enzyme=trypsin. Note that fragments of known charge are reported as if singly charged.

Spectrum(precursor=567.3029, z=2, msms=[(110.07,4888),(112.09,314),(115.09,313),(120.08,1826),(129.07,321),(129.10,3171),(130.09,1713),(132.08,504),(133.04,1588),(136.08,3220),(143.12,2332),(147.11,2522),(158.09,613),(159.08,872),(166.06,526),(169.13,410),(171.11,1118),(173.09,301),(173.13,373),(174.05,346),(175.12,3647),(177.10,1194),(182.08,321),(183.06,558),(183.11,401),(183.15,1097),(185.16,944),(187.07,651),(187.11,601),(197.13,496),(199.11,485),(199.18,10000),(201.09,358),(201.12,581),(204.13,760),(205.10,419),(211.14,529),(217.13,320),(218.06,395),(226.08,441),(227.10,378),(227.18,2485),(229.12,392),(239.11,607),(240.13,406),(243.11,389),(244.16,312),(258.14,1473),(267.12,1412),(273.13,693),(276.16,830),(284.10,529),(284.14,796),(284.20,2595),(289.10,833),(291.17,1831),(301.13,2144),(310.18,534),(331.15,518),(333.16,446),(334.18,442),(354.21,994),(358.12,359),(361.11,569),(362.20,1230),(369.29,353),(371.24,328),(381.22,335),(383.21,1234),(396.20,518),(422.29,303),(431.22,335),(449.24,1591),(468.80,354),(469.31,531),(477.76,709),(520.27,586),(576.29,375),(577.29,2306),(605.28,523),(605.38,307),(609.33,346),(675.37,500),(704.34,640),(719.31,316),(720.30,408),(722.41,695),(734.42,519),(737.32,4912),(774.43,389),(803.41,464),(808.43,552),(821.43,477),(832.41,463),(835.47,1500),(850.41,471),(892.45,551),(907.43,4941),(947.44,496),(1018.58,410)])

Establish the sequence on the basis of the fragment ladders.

The precursor at m/z 567.3029 with charge 2+ has a neutral mass of 1132.591 Da.

y-ion ladder, read starting at the C-terminus, from H2O plus a proton (19.018):
y1 147.11: +128.09 = K
y2 204.13: +57.02 = G
y3 291.17: +87.04 = S
y4 362.20: +71.03 = A
y5 449.24: +87.04 = S
y6 520.27: +71.03 = A
y7 577.29: +57.02 = G
y8 737.32: +160.03 = C(+57.02)
y9 850.41: +113.09 = L/I
y10 907.43: +57.02 = G
Remainder from the last y ion to MH+: 226.17 = perhaps L/I + L/I

Reading the b ions from the N-terminus, with a proton (1.007) as the start:
b2 227.18: +226.17 = perhaps L/I + L/I
b3 284.20: +57.02 = G

These steps get as far as <gap 226.17>GLC[+57.0215]GASASGK, leaving the gaps open. L is written for L/I.

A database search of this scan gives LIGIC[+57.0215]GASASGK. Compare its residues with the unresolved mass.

Gap 226.17 -> LI (226.168)
The whole peptide comes to 1132.591 Da, against 1132.591 measured.

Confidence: 99%
What each peak is: y1-H2O = 129.10 | y1-NH3 = 130.09 | imm C(cam) = 133.04 | y1 = 147.11 | y2-NH3 = 187.11 | a2 = 199.18 | y2 = 204.13 | b2 = 227.18 | b3 = 284.20 | int(C[+57.0215]GA) = 289.10 | y3 = 291.17 | int(GIC[+57.0215]) = 331.15 | y4 = 362.20 | y5 = 449.24 | y6 = 520.27 | y7 = 577.29 | y8-NH3 = 720.30 | y8 = 737.32 | y9 = 850.41 | y10 = 907.43